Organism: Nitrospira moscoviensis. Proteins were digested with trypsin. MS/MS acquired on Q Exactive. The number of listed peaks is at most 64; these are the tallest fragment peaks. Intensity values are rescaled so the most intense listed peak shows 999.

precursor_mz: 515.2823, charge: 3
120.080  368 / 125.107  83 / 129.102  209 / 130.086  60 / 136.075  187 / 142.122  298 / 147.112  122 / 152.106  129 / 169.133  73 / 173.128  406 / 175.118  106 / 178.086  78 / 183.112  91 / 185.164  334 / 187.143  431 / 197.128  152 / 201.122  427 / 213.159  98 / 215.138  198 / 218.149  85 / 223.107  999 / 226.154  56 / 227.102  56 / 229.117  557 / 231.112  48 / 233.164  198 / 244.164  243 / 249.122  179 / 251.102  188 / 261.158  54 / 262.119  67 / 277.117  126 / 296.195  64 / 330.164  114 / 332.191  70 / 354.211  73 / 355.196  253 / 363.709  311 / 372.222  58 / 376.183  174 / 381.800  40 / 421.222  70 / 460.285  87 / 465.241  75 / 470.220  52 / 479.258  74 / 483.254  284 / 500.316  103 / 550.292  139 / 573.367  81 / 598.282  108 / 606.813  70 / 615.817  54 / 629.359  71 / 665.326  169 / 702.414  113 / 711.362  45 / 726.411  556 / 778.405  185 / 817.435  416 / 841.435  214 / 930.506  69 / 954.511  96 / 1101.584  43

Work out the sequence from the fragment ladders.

The 3+ precursor at m/z 515.2823 corresponds to a neutral mass of 1542.825 Da.

y series read C-terminus first; origin at water plus a proton (19.018):
y1 147.112: +128.094 = K
y2 244.164: +97.052 = P
y3 372.222: +128.058 = Q
y4 500.316: +128.094 = K
y5 629.359: +129.043 = E
y6 726.411: +97.052 = P
y7 841.435: +115.024 = D
y8 954.511: +113.076 = L/I
y9 1101.584: +147.073 = F
MH+ exceeds the last y ion by 442.25, corresponding to a stretch of undetermined residues

What the steps support is <gap 442.25>FLDPEKQPK; they leave the rest open. L is written for L/I.

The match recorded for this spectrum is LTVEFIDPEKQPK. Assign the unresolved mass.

442.25 = LTVE (calculated 442.243)
Total: 1542.829 Da calculated, 1542.825 Da from the precursor.

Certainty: firm
Explained peaks: 120.08 is immonium F | 129.10 is y1-H2O | 130.09 is y1-NH3 | 147.11 is y1 | 187.14 is a2 | 197.13 is b2-H2O | 215.14 is b2 | 226.15 is y2-H2O | 244.16 is y2 | 296.20 is b3-H2O | 330.16 is internal TVE | 354.21 is y3-H2O | 355.20 is y3-NH3 | 363.71 is y6++ | 372.22 is y3 | 376.18 is internal VEF | 421.22 is y7++ | 470.22 is internal DPEK | 483.25 is internal PEKQ | 500.32 is y4 | 606.81 is y10-H2O++ | 615.82 is y10++ | 629.36 is y5 | 726.41 is y6 | 841.44 is y7 | 954.51 is y8 | 1101.58 is y9
Probably mixed in: VLDELTLAR (2+, m/z 515.30): 175.12 is y1 | 213.16 is b2 | 460.29 is y4 | 573.37 is y5 | 702.41 is y6 | 817.44 is y7